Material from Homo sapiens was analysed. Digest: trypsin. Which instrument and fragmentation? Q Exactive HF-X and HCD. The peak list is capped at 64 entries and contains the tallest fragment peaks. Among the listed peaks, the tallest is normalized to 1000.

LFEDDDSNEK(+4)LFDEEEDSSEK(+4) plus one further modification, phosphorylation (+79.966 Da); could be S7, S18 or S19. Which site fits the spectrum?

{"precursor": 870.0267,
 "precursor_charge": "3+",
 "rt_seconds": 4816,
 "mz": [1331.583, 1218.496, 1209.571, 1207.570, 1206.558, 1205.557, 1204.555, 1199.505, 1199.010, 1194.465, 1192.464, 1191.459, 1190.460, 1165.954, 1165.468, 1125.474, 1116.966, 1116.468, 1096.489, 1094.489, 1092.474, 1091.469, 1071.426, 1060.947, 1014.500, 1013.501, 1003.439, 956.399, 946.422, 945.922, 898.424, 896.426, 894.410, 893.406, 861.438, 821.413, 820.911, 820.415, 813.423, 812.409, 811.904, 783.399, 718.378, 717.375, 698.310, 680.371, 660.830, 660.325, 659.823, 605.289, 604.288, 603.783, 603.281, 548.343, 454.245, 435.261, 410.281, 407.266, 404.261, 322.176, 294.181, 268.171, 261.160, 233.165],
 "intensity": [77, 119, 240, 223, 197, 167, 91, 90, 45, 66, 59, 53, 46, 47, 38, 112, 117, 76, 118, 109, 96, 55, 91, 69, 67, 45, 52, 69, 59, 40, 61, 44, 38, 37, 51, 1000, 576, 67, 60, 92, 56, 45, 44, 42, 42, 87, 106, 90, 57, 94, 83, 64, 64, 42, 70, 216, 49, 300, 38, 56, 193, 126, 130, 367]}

S7 is the site: LFEDDDS(ph)NEK(+4)LFDEEEDSSEK(+4). Localization to S7 is in line with y9 at 1071.426, y10 at 1218.496 and y11 at 1331.583; localization to S18 is not. On the basis of y9 at 1071.426, y10 at 1218.496 and y11 at 1331.583, the site that fits is S7, not S19.

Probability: 99%
Peaks accounted for: 233.165 a2, 261.160 b2, 454.245 y4, 698.310 y6, 945.922 y16-H3PO4²⁺, 946.422 y16-H3PO4²⁺ isotope, 956.399 y8, 1003.439 y17-H3PO4²⁺, 1060.947 y18-H3PO4²⁺, 1071.426 y9, 1125.474 y19-H3PO4²⁺, 1165.954 y19-NH3²⁺, 1199.010 y20-H3PO4²⁺, 1199.505 y20-H3PO4²⁺ isotope, 1218.496 y10, 1331.583 y11